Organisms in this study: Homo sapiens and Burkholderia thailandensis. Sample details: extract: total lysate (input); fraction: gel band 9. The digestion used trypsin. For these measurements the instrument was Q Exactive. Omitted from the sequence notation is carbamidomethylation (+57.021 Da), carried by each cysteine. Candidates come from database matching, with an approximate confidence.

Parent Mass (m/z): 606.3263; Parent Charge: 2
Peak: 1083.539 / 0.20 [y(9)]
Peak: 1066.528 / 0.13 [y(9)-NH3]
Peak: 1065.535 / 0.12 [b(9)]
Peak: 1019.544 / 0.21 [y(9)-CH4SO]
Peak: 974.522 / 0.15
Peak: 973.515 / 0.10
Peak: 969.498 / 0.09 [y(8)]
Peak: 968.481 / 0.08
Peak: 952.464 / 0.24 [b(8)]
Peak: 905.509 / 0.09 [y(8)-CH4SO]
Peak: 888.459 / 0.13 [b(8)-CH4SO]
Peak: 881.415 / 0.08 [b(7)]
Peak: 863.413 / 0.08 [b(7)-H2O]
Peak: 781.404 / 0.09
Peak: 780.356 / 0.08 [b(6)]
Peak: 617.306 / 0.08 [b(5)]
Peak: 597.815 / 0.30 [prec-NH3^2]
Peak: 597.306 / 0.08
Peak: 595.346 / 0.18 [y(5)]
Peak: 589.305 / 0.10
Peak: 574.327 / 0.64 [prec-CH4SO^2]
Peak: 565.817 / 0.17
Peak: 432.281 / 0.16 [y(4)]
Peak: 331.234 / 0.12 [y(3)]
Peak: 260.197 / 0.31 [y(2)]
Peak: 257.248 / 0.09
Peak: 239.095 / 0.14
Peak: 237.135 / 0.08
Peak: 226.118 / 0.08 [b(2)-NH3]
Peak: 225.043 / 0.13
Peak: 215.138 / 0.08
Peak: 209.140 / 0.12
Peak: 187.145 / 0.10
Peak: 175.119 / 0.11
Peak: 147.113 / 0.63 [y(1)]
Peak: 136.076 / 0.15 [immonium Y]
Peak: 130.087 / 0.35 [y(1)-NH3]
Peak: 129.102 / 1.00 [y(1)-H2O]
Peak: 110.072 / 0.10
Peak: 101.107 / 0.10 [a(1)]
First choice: KNNM[Oxidation]IYTALK (secure)
Mods: oxidation on M4; Molecular formula: C53H90N14O16S; Intensity explained: 76%; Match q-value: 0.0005; Source protein: Phosphate-binding protein PstS (pstS, A0AAW9CVT3); Taxon: Burkholderia thailandensis; Neutral mass: 1210.638 Da; Order taken from the database: N3-I5